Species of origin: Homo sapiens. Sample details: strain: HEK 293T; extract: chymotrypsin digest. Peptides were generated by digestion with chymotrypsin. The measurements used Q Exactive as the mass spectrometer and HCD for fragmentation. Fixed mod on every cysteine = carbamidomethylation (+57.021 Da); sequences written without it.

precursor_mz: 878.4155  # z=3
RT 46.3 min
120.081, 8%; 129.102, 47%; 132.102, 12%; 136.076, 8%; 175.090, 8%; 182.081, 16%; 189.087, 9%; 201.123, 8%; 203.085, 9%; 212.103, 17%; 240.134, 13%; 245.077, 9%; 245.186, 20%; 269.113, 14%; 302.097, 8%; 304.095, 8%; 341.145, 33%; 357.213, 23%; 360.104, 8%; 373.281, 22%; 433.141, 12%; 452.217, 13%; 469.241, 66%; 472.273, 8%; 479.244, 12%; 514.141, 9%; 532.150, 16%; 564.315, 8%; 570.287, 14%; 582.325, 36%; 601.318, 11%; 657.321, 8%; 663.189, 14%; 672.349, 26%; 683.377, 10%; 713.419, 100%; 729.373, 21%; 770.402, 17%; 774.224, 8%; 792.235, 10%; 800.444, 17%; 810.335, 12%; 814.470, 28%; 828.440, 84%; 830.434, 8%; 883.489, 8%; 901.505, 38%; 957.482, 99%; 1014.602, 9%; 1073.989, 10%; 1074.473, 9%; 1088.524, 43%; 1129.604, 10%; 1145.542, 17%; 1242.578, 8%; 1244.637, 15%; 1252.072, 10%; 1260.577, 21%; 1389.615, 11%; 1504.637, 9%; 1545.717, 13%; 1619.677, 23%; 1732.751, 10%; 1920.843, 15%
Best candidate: AMLREAGVEMGDEDDLSTPNEKLL - 0.99
PTMs: none; Chemical formula: C109H181N29O42S2; Intensity explained: 77%; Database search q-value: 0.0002; From protein: Aspartate--tRNA ligase, cytoplasmic (DARS1, P14868)
Matched peaks:
132.102 → y1
175.090 → a2
189.087 → internal ST
201.123 → internal LS
203.085 → b2
212.103 → internal PN
245.077 → internal DE
245.186 → y2
302.097 → internal GDE
304.095 → internal MGD
341.145 → internal PNE
357.213 → y6²⁺
360.104 → internal DED
373.281 → y3
433.141 → internal EMGD
469.241 → internal PNEK
472.273 → b4
479.244 → b9²⁺
582.325 → internal PNEKL
601.318 → b5
672.349 → b6
713.419 → y6
729.373 → b7
800.444 → a8
810.335 → b15²⁺
814.470 → y7
828.440 → b8
883.489 → y8-H2O
901.505 → y8
957.482 → b9
1088.524 → b10
1129.604 → y10
1145.542 → b11
1244.637 → y11
1260.577 → b12
1389.615 → b13
1504.637 → b14
1545.717 → y14
1619.677 → b15
1732.751 → b16
1920.843 → b18